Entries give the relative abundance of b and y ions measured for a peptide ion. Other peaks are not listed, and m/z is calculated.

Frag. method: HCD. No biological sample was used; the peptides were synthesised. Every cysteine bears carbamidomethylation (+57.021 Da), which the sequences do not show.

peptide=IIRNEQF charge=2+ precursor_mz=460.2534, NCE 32
166.086	829	y1
227.175	170	b2
313.685	110	b5++
377.714	20	b6++
383.277	140	b3
497.319	180	b4
626.362	999	b5
693.331	679	y5
754.421	719	b6
806.416	410	y6

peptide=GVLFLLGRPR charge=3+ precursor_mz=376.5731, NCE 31
157.097	120	b2
175.119	70	y1
243.151	20	y4++
272.172	100	y2
299.693	90	y5++
356.235	400	y6++
429.769	829	y7++
485.294	160	y4
486.311	999	y8++
598.378	210	y5
700.439	20	b7
711.462	150	y6
858.531	40	y7

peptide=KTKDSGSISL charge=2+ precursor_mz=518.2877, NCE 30
132.102	270	y1
219.134	999	y2
230.150	40	b2
332.218	30	y3
352.682	50	b7++
358.245	40	b3
409.224	100	b8++
452.740	210	b9++
473.272	40	b4
560.304	50	b5
617.325	40	b6
704.357	320	b7
806.425	50	y8
817.441	729	b8
904.473	220	b9
907.473	110	y9

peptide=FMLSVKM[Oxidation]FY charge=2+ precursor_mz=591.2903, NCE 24
182.081	270	y1
279.116	649	b2
329.150	160	y2
392.200	160	b3
427.219	50	b7++
452.236	140	y7++
476.185	50	y3
479.232	50	b4
500.753	70	b8++
517.756	50	y8++
578.301	30	b5
604.280	190	y4
703.348	150	y5
706.396	30	b6
790.380	549	y6
853.431	150	b7
903.464	999	y7
1000.499	240	b8
1034.505	90	y8

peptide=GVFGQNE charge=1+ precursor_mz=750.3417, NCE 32
148.060	130	y1
157.097	200	b2
262.103	999	y2
304.166	350	b3
361.187	240	b4
390.162	240	y3
447.183	280	y4
489.246	100	b5
594.252	250	y5
603.289	120	b6